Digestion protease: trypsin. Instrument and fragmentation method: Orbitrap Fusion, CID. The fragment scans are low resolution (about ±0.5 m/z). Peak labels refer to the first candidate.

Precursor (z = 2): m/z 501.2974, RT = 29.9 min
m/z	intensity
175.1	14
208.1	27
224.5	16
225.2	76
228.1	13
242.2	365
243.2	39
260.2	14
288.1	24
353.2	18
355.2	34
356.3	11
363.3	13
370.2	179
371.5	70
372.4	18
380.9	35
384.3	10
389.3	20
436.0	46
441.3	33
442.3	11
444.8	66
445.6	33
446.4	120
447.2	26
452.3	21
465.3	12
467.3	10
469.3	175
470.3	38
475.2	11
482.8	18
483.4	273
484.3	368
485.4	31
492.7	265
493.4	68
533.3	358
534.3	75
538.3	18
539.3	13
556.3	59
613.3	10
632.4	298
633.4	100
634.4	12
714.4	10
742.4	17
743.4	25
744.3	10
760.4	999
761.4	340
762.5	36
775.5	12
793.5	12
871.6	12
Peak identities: 225.2: b2-NH3 | 242.2: b2 | 288.1: y2 | 370.2: b3 | 380.9: y7 2+ | 389.3: y3 | 441.3: a4 | 444.8: y8 2+ | 446.4: y4 | 447.2: y4 isotope | 452.3: b4-NH3 | 469.3: b4 | 470.3: b4 isotope | 533.3: y5 | 534.3: y5 isotope | 556.3: b5 | 632.4: y6 | 633.4: y6 isotope | 743.4: y7-NH3 | 744.3: y7-NH3 isotope | 760.4: y7 | 761.4: y7 isotope
Top hit: LQQVSGTIR (prob. 99%)
Mods: none
Molecular formula: C42H76N14O14
Theoretical neutral mass: 1000.5665 Da
Error: +13.7 ppm
Share of listed intensity explained: 68%
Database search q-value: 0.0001
Neutral mass: 1000.580 Da
Order not fixed by the main ion series: I8-R9